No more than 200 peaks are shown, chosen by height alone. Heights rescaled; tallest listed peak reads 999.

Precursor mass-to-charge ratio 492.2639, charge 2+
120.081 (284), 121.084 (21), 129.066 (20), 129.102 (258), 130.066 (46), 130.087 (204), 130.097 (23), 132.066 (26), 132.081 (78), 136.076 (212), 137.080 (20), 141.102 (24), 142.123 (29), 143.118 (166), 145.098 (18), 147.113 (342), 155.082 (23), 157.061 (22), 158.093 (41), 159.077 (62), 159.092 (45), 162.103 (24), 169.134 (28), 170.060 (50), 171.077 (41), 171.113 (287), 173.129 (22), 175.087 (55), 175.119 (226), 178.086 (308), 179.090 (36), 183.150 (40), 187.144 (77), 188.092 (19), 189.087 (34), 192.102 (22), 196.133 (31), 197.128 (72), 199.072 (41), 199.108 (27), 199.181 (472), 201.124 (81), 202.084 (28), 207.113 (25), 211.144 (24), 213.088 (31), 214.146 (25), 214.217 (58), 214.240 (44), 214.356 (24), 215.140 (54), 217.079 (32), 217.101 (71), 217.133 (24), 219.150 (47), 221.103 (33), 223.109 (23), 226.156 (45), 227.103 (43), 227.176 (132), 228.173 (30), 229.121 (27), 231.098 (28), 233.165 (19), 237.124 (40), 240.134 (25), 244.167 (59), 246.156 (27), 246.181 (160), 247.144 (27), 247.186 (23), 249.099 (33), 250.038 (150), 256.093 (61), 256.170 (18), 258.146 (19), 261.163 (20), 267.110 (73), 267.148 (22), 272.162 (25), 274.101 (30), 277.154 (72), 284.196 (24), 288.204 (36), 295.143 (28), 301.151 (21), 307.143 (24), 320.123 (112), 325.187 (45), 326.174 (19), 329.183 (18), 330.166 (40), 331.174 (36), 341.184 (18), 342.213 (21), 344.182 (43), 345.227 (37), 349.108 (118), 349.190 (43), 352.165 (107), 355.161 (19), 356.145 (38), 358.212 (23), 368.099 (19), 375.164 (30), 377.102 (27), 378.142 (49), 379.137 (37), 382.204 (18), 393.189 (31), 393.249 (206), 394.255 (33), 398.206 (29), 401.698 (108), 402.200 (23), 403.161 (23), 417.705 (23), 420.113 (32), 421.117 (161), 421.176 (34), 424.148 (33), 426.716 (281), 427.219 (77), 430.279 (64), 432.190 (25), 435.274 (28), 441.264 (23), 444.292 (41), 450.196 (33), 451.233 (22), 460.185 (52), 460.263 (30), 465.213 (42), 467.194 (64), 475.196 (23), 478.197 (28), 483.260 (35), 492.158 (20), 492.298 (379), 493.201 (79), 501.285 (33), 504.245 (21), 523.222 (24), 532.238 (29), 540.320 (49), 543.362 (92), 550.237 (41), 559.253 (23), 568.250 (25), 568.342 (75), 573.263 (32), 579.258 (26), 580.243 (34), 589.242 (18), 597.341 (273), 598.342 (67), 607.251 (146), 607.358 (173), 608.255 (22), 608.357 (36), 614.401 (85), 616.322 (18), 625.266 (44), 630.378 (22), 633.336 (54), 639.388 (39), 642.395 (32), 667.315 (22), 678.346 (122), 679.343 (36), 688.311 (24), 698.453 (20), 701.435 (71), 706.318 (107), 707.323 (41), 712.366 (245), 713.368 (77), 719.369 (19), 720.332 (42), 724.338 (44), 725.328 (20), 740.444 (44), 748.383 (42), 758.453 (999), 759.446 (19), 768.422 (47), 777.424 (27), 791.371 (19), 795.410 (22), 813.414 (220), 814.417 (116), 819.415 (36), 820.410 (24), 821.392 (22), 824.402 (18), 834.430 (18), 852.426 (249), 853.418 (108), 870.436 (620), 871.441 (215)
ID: LGTDGFFVK - 0.99
Modified residues: none | Formula: C47H70N10O13 | Monoisotopic mass: 982.5124 Da | Precursor error: +0.9 ppm | Matched intensity: 36% | Bond coverage: 8 of 8 | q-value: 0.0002 | Measured neutral mass: 982.513 Da
Fragment annotation: 120.081 [imm. F], 121.084 [imm. F iso1], 129.102 [y(1)-H2O], 130.087 [y(1)-NH3], 143.118 [a(2)], 147.113 [y(1)], 171.113 [b(2)], 228.173 [y(2)-H2O], 244.167 [a(3)], 246.181 [y(2)], 247.186 [y(2) iso1], 256.093 [int(GTD-H2O)], 272.162 [b(3)], 274.101 [int(GTD)], 320.123 [int(DGF)], 352.165 [int(GFF)], 393.249 [y(3)], 394.255 [y(3) iso1], 398.206 [y(7)-H2O^2], 426.716 [y(8)-H2O^2], 427.219 [y(8)-H2O^2 iso1], 451.233 [int(GFFV)], 467.194 [int(DGFF)], 483.260 [p-H2O^2], 540.320 [y(4)], 573.263 [b(6)-H2O], 597.341 [y(5)], 598.342 [y(5) iso1], 712.366 [y(6)], 713.368 [y(6) iso1], 720.332 [b(7)-H2O], 795.410 [y(7)-H2O], 813.414 [y(7)], 814.417 [y(7) iso1], 852.426 [y(8)-H2O], 870.436 [y(8)], 871.441 [y(8) iso1]

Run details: The digesting enzyme was trypsin. Fragmentation was carried out by HCD, with Q Exactive HF as the instrument.